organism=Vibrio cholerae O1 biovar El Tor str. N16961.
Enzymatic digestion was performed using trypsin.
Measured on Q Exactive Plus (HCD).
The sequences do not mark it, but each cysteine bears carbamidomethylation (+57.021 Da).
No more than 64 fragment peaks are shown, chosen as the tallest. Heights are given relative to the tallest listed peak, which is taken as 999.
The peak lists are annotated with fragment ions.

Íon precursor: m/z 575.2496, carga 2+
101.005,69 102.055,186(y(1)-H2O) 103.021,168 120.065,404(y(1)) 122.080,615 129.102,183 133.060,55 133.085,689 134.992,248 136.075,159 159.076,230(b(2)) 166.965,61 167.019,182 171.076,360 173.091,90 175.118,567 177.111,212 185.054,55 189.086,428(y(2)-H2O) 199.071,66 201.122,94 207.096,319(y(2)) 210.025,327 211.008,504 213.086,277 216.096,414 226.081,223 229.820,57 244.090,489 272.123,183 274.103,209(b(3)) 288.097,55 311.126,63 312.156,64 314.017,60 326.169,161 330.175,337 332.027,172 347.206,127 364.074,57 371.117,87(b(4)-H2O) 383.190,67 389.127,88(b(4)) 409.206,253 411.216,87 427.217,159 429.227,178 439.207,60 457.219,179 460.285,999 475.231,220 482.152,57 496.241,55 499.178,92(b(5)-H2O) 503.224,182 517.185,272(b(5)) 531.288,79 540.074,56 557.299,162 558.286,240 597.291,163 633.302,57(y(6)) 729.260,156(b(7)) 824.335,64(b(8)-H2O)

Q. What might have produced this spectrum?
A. TGDDQPDLTST (prob. 0.99)

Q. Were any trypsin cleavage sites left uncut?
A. It has none.

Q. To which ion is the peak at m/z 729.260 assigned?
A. The ion at m/z 729.260 is b(7), corresponding to the first 7 residues (TGDDQPD), charge 1+.

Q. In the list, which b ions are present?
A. b2, b3, b4, b5 and b7.

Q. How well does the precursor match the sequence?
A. That is an error of +1.1 ppm, since the calculated m/z is 575.2489.